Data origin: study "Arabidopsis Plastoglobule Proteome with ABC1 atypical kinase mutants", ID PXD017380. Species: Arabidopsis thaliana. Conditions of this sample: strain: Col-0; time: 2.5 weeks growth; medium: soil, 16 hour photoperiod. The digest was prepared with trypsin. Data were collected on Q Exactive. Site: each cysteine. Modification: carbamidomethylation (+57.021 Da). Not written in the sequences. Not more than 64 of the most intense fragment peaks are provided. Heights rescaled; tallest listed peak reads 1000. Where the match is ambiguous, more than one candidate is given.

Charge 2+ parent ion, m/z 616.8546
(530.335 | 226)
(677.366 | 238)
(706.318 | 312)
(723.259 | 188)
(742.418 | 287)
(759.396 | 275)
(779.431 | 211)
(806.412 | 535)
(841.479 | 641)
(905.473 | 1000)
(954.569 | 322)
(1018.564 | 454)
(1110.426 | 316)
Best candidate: TLIVEM[+15.9949]LQAAK
Assignment confidence: confident, 99%
Modified residues: oxidation on M6; Explained intensity: 68%; Backbone bonds with an ion: 5 of 10; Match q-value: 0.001; Measured neutral mass: 1231.695 Da; Residues the ladder does not order: T1-L2, L7-K11
Assignments: 530.34 [y5], 677.37 [y6], 806.41 [y7], 841.48 [y8-CH4SO], 905.47 [y8], 954.57 [y9-CH4SO], 1018.56 [y9]